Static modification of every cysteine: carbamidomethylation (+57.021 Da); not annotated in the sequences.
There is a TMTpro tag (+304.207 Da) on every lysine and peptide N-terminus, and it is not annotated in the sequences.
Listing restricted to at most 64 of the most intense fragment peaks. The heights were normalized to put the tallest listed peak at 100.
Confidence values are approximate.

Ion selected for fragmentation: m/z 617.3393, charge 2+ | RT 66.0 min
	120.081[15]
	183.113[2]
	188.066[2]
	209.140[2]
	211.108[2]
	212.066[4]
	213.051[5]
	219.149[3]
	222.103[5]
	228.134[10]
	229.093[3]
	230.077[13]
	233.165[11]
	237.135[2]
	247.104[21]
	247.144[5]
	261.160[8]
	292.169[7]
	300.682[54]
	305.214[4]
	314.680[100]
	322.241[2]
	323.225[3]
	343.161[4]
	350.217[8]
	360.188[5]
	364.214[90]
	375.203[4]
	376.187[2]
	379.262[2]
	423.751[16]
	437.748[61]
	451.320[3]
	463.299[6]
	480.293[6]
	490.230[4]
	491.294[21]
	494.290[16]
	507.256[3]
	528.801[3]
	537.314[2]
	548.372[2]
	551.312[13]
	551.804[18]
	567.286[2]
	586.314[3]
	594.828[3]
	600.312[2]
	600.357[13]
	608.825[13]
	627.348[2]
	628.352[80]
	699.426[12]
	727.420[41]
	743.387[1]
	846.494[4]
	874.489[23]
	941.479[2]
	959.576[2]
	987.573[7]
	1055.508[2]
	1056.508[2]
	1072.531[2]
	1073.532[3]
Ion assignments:
247.10	y2
360.19	y3
507.26	y4
743.39	y6
491.29	b1
628.35	b2
727.42	b3
874.49	b4
437.75	b4(2+)
987.57	b5
494.29	b5(2+)
551.31	b6(2+)
229.09	y2-H2O
230.08	y2-NH3
343.16	y3-NH3
490.23	y4-NH3
463.30	a1
600.36	a2
699.43	a3
846.49	a4
959.58	a5
608.83	p-NH3(2+)
209.14	int HV-CO
219.15	int VF-CO
228.13	int LN
233.17	int FL-CO
237.14	int HV
247.14	int VF
261.16	int FL
375.20	int FLN
120.08	Imm-F
305.21	cleaved tag
Interpretation: WHVFLNN (0.99)
PTMs: only the fixed ones
Chemical formula: C53[13C]7H85N13[15N]2O13
Precursor error: +1.1 ppm
Cleavages seen: 6 of 6
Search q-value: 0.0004
Protein match: Protein furry homolog (Fry, E9Q8I9)
Organism: Mus musculus
Measured neutral mass: 1232.664 Da
Residues whose order the peaks leave open: none

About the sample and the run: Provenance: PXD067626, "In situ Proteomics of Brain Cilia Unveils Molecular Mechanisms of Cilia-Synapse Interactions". Sampled organism(s): Mus musculus. Experimental condition: extract: streptavidin-enriched biotinylated proteins; fraction: fraction 11. Protease: trypsin. Peptides were fragmented with HCD.